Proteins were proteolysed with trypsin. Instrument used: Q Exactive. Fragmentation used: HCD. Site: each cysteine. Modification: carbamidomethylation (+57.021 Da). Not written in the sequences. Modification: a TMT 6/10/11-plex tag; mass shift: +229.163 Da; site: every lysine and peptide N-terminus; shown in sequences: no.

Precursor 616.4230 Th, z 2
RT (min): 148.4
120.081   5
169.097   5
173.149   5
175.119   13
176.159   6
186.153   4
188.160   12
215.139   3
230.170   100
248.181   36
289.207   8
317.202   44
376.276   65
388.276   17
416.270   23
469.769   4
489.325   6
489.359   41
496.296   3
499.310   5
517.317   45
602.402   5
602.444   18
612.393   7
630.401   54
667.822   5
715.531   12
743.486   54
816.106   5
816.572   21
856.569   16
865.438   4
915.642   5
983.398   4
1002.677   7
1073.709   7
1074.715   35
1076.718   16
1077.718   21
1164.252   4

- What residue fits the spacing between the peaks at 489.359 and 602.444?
  gap=113.085; residue=leucine or isoleucine (L/I); residue mass=113.084

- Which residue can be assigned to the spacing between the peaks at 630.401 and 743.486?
  Subtraction gives 113.085, which matches the residue mass of leucine or isoleucine (L/I) (113.084).

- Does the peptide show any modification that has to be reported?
  No.

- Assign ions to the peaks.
  376.276 -> y1 +K; 489.359 -> y2 +I; 602.444 -> y3 +L; 715.531 -> y4 +L; 816.572 -> y5 +T; 915.642 -> y6 +V; 317.202 -> b1 +S; 416.270 -> b2 +V; 517.317 -> b3 +T; 630.401 -> b4 +L; 743.486 -> b5 +L; 856.569 -> b6 +I; 499.310 -> b3-H2O; 612.393 -> b4-H2O; 289.207 -> a1; 388.276 -> a2; 489.325 -> a3; 602.402 -> a4; 215.139 -> int TL; 230.170 -> tag ion

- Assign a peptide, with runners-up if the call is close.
  - SVTLLIK (confidence 99%)

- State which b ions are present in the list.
  b1, b2, b3, b4, b5 and b6.

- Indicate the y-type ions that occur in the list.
  y1, y2, y3, y4, y5 and y6.

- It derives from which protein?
  T-complex protein 1 subunit zeta (CCT6A, P40227), residues 371 to 377.